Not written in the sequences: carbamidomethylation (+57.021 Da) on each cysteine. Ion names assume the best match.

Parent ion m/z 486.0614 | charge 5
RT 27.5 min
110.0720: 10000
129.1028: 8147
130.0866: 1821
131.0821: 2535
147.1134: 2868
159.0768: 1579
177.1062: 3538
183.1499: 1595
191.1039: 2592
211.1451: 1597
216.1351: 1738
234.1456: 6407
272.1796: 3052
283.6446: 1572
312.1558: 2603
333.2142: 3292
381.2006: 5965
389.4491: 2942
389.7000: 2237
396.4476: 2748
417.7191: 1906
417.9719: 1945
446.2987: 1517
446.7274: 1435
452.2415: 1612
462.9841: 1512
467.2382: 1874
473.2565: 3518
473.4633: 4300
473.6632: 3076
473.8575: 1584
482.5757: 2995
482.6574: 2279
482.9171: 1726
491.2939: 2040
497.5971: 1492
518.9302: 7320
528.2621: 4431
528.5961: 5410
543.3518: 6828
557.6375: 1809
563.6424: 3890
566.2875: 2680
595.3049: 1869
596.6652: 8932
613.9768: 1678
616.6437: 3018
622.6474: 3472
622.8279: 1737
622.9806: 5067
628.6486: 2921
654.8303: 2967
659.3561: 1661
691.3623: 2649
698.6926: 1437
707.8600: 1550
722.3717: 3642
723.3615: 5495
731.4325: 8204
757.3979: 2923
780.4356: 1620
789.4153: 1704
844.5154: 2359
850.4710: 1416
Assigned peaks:
147.1134: y1
234.1456: y2
333.2142: y3
446.2987: y4
543.3518: y5
272.1796: y5²⁺
731.4325: y7
844.5154: y8
491.2939: y9²⁺
757.3979: y21³⁺
381.2006: b3
191.1039: b3²⁺
452.2415: b4
566.2875: b5
283.6446: b5²⁺
312.1558: b6²⁺
722.3717: b7
850.4710: b8
654.8303: b12²⁺
723.3615: b13²⁺
482.5757: b13³⁺
528.2621: b14³⁺
628.6486: b17³⁺
698.6926: b19³⁺
129.1028: y1-H2O
130.0866: y1-NH3
216.1351: y2-H2O
482.6574: prec-NH3⁵⁺
183.1499: internal PL-CO
211.1451: internal PL
110.0720: imm(H)
528.5961: b14³⁺ 13C
First choice: RSHANGVKPDVM(+15.99)HHISTPLVSK
Certainty: 0.99
PTMs: oxidation on M12
Elemental formula: C104H172N34O31S
Calculated monoisotopic mass: 2425.2648 Da
Precursor error: +2.4 ppm
Protein match: E3 ubiquitin-protein ligase pellino homolog 3 (PELI3, Q8N2H9)
Location: 97-118
Organism: Homo sapiens
Residues the ladder does not order: S2-H3, P9-M12, S16-T17

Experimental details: Derived from Homo sapiens. Digestion was done with trypsin. These are HCD spectra.